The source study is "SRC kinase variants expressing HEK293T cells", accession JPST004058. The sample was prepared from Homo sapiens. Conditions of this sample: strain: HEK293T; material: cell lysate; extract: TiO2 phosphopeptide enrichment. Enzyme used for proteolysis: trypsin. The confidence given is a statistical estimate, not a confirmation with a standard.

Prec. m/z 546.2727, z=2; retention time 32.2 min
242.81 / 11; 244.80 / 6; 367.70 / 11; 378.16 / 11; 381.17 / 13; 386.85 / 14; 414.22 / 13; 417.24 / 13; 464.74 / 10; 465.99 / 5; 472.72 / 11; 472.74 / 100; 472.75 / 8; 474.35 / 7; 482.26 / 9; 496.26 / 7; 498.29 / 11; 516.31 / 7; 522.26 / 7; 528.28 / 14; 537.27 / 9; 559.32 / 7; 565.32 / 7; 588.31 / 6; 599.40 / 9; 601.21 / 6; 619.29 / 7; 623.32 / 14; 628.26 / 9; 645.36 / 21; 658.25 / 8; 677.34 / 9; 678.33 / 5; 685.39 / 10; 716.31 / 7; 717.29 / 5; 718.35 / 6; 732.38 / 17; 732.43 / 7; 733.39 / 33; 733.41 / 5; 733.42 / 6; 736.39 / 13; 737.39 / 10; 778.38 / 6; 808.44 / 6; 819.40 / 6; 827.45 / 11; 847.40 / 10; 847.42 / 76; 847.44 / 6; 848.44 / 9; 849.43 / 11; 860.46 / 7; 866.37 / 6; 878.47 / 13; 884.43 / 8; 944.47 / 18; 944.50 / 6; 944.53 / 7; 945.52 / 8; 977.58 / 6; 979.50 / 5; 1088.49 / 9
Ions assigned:
  417.24 y3
  645.36 y5
  732.38 y6
  847.42 y7
  944.47 y8
  472.74 y8++
  528.28 y4-H2O
  537.27 p-H2O++
Top hit: FPDSVEELR [99%]
Precursor mass error: +1.2 ppm
Matched intensity: 35%
Bond coverage: 5 of 8
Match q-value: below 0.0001
Protein: Mitochondrial import receptor subunit TOM34 (TOMM34, Q15785)
Location: 5-13
Order taken from the database: V5-E6, E7-R9